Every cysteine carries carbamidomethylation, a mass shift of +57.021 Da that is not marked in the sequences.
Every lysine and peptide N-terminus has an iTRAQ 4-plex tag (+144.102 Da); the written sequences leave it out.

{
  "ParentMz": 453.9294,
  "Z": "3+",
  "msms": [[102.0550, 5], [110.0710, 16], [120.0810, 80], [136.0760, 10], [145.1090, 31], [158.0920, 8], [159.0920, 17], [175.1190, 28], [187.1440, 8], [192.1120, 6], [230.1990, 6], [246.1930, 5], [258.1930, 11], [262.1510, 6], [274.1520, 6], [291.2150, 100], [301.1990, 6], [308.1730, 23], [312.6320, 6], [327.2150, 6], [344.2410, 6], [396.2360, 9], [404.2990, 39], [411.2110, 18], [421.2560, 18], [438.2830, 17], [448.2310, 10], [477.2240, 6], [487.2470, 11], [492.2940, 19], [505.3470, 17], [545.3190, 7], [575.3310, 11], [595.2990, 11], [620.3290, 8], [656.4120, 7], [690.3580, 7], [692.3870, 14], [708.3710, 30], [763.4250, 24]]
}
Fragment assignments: 291.2150 -> y1 +K, 404.2990 -> y2 +L, 505.3470 -> y3 +T, 308.1730 -> b1 +Y, 421.2560 -> b2 +I, 492.2940 -> b3 +A, 708.3710 -> b5 +TD, 575.3310 -> b4-H2O, 690.3580 -> b5-H2O, 120.0810 -> imm F, 136.0760 -> imm Y, 145.1090 -> intact tag
Top hit: YIATDFTLK [99%]
PTMs: only the fixed ones; Formula: C59[13C]6H102N12[15N]2O17; Monoisotopic mass: 1358.7689 Da; Precursor error: -1.9 ppm; Explained intensity: 57%; Bond coverage: 7 of 8; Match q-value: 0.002; Protein's organism: Mus musculus; Precursor neutral mass: 1358.766 Da; Stretches of unproven order: T4-D5

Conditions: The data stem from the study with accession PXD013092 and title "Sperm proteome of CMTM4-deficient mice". The sample was prepared from Mus musculus. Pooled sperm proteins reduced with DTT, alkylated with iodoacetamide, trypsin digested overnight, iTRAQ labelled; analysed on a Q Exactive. Sample details: material: sperm; itraq mix: Cmtm4 knockout and wild type. For digestion, trypsin was used. Recorded on Q Exactive.